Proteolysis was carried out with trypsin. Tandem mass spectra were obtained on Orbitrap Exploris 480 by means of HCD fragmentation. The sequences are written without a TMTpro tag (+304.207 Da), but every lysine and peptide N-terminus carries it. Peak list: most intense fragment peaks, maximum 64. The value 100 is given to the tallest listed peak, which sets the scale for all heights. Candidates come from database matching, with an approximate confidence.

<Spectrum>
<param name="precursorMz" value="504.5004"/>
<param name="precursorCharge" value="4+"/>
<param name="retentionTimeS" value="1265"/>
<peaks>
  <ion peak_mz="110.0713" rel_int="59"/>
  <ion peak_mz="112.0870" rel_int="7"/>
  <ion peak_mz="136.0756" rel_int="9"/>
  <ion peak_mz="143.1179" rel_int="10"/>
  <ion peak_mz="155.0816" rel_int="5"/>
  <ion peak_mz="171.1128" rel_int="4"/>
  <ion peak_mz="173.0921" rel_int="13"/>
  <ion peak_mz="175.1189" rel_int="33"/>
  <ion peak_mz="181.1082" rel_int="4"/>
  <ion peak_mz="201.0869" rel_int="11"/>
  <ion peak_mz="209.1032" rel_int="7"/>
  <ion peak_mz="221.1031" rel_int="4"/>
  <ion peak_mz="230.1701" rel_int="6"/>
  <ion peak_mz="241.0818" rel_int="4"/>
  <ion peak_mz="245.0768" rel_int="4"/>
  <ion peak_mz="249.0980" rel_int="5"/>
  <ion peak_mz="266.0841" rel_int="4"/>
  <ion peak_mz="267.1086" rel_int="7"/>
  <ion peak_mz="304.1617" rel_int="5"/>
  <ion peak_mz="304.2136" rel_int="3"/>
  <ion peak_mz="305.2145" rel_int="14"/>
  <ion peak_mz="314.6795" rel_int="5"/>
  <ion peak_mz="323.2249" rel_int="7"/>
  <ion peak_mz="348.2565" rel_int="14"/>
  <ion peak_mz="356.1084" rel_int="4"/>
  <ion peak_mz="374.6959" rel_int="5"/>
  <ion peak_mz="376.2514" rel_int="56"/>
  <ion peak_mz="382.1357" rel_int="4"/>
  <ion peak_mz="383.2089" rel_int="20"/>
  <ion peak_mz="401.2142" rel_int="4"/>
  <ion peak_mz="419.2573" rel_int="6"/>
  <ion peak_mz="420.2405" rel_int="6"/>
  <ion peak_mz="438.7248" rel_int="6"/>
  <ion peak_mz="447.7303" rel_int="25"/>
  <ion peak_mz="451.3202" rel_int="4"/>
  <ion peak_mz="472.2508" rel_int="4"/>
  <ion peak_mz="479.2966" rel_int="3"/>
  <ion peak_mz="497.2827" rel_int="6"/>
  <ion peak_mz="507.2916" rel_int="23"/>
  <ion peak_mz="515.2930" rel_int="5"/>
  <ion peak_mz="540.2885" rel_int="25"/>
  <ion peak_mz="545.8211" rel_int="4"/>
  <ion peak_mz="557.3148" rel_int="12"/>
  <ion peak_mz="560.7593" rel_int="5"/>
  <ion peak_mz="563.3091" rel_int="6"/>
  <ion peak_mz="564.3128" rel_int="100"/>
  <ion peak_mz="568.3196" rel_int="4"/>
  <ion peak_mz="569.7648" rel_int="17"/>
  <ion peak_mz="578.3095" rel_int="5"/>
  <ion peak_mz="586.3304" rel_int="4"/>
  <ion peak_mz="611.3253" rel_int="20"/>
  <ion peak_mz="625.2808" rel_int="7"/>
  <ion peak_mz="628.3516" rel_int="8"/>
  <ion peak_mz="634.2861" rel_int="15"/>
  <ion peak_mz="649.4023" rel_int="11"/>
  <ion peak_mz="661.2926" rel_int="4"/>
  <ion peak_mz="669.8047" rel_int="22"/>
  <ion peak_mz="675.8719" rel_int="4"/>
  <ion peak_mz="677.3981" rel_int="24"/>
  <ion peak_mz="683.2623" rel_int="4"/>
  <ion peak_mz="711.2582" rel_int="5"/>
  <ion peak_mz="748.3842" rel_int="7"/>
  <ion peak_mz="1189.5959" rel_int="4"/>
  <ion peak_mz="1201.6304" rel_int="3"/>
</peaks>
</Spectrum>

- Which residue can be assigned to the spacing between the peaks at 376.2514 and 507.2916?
  The distance between the peaks is 131.0402, which fits the residue mass of methionine (M), 131.0405.

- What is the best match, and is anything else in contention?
  1. AMGLAEEDEHAPRER (prob. 0.99)

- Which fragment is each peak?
  - 175.1189: y1
- 304.1617: y2
- 557.3148: y4
- 628.3516: y5
- 314.6795: y5^2
- 383.2089: y6^2
- 447.7303: y7^2
- 569.7648: y9^2
- 634.2861: y10^2
- 669.8047: y11^2
- 376.2514: b1
- 507.2916: b2
- 564.3128: b3
- 677.3981: b4
- 540.2885: y4-NH3
- 611.3253: y5-NH3
- 748.3842: y6-NH3
- 374.6959: y6-NH3^2
- 438.7248: y7-H2O^2
- 560.7593: y9-H2O^2
- 625.2808: y10-H2O^2
- 661.2926: y11-NH3^2
- 348.2565: a1
- 479.2966: a2
- 649.4023: a4
- 143.1179: int GL-CO
- 171.1128: int GL
- 173.0921: int AE-CO
- 181.1082: int HA-CO
- 201.0869: int AE
- 209.1032: int HA
- 245.0768: int ED
- 249.0980: int EH-H2O
- 267.1086: int EH
- 382.1357: int DEH
- 110.0713: Imm-H
- 112.0870: Imm-R-NH3
- 305.2145: tag ion

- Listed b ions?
  b1, b2, b3 and b4.

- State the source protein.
  DNA-binding protein RFX5 (RFX5, P48382), residues 248 to 262.